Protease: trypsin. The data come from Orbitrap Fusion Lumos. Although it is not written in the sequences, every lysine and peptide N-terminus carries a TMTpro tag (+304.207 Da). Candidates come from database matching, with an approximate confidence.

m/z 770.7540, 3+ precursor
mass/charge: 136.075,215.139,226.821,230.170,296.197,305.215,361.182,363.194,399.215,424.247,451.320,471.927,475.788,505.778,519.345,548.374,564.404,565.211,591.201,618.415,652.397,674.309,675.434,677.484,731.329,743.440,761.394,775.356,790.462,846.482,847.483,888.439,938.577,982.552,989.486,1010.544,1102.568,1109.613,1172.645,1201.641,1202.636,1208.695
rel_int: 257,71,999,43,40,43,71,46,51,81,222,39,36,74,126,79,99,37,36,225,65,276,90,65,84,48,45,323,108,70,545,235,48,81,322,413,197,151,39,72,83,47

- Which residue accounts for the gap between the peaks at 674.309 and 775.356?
  That is a gap of 101.047, so it matches threonine (T) (residue mass 101.048).

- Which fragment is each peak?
  361.182 y3
674.309 y6
775.356 y7
888.439 y8
989.486 y9
1102.568 y10
1201.641 y11
519.345 b2
618.415 b3
675.434 b4
790.462 b5
847.483 b6
1010.544 b7
1109.613 b8
982.552 a7
215.139 internal IT
136.075 imm Y
305.215 whole tag
1202.636 y11 isotope

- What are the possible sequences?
  TLVGN(+0.98)GYVVITITPSEGER (prob. 99%)

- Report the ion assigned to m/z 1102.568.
  At m/z 1102.568 the ion is y10, which denotes the last 10 residues (ITITPSEGER), charge 1+.

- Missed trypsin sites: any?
  None present.

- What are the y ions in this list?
  y3, y6, y7, y8, y9, y10 and y11.

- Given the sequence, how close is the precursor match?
  The calculated m/z is 770.7553, so the error is -1.6 ppm.